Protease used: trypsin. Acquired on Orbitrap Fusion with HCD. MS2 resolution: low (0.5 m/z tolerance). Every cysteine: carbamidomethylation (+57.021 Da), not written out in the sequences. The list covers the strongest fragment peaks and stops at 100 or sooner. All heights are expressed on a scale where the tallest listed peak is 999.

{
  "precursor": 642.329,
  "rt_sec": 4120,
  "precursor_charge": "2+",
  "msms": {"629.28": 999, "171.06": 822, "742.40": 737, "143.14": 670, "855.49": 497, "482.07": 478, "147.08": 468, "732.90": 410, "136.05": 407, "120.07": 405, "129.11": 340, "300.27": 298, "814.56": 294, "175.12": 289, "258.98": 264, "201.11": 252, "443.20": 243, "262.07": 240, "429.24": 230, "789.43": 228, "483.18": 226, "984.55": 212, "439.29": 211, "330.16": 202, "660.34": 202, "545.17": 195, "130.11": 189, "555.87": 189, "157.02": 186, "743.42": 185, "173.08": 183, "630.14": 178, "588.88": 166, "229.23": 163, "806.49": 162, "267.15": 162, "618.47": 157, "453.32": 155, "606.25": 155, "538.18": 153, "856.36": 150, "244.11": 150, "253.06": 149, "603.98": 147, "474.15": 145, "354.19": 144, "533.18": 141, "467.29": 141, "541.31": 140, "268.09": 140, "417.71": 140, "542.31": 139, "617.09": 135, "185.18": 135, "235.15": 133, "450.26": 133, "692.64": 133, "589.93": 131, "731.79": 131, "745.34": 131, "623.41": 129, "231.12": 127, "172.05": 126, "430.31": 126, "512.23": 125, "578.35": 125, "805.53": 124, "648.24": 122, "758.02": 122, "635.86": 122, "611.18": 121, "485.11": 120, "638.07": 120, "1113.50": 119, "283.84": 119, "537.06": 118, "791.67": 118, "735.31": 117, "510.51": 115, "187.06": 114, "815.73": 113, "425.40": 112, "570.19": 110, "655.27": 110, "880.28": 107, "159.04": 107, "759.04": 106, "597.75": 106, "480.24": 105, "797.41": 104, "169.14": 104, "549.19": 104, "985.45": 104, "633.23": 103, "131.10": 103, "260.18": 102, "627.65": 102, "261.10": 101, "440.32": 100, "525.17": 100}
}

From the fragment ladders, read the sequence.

Neutral precursor mass: 1282.643 Da, from m/z 642.329 at charge 2+.

From a start of water plus a proton (19.018), the y ions read from the C-terminal end:
y1 147.08: +128.06 = K/Q
y2 262.07: +114.99 = D
y4 482.07: +220.00 = a gap consistent with G + Y
y5 629.28: +147.21 = F
y6 742.40: +113.12 = L/I
y7 855.49: +113.09 = L/I
y8 984.55: +129.06 = E
y9 1113.50: +128.95 = E
Intact peptide (MH+) less the final y ion: 170.15 = a gap consistent with A + V, or G + L/I

b series | from N-terminus | start H+ (1.007):
b2 171.06: +170.05 = a gap consistent with A + V, or G + L/I
b3 300.27: +129.21 = E
b4 429.24: +128.97 = E

These singly charged ions give only part of the sequence: {170.05}EELLF{220.00}D(K/Q). L stands for leucine or isoleucine, which have the same mass.

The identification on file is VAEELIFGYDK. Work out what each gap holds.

The gap of 170.05 is VA, calculated 170.106.
The gap of 220.00 is GY, calculated 220.085.
Total: 1282.645 Da calculated, 1282.643 Da from the precursor.

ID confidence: 99%
Labelled peaks: 120.07 [imm(F)] | 129.11 [y1-H2O+] | 136.05 [imm(Y)] | 143.14 [a2+] | 147.08 [y1+] | 171.06 [b2+] | 244.11 [y2-H2O+] | 262.07 [y2+] | 300.27 [b3+] | 429.24 [b4+] | 482.07 [y4+] | 629.28 [y5+] | 630.14 [y5+ isotope] | 633.23 [parent-H2O++] | 742.40 [y6+] | 743.42 [y6+ isotope] | 855.49 [y7+] | 856.36 [y7+ isotope] | 984.55 [y8+] | 985.45 [y8+ isotope] | 1113.50 [y9+]